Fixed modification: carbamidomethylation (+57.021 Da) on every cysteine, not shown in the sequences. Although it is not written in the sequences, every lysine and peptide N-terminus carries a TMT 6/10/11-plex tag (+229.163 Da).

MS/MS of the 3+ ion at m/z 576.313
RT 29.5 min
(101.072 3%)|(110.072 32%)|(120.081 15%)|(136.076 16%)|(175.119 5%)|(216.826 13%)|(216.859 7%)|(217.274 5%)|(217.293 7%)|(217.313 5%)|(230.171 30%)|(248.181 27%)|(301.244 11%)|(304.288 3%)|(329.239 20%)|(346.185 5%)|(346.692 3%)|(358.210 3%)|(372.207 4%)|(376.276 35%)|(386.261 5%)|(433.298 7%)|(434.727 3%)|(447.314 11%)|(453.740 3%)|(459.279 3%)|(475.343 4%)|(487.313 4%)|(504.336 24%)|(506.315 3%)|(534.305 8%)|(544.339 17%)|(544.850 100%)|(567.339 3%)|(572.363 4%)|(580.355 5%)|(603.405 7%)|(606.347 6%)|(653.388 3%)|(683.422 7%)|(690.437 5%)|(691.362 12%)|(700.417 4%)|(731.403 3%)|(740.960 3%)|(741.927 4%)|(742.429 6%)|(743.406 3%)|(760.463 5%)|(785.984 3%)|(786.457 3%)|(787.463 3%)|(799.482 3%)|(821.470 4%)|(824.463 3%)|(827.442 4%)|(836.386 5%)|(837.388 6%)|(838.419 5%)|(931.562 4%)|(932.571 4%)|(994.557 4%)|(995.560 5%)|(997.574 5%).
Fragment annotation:
376.276  y1 +K
504.336  y2 +Q
603.405  y3 +V
329.239  b1 +V
691.362  b4 +SQM(ox)
487.313  y2-NH3
700.417  y4-NH3
301.244  a1
101.072  Q immonium
120.081  F immonium
230.171  whole tag
Suggested sequence: VSQM(ox)FGDNVQK
How sure: almost certain
Explained intensity: 28%
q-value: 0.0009
Protein match: Apolipoprotein A-IV (Apoa4, P02651)
Position in protein: 120-130
Taxon: Rattus norvegicus
Observed mass: 1725.917 Da
Order not fixed by the main ion series: S2-M4, F5-N8

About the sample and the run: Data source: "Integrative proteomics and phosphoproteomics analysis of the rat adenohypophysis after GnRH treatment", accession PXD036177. The sample is from Rattus norvegicus. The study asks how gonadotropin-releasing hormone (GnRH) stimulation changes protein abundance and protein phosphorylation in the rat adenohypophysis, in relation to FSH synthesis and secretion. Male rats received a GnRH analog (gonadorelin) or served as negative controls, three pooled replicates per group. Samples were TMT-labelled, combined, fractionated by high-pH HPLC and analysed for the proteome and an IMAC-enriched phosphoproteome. Experimental condition: material: adenohypophysis; multiplexed conditions: negative control and GnRH (gonadorelin) treated. The digesting enzyme was trypsin. How were the spectra acquired? On Q Exactive HF, using HCD.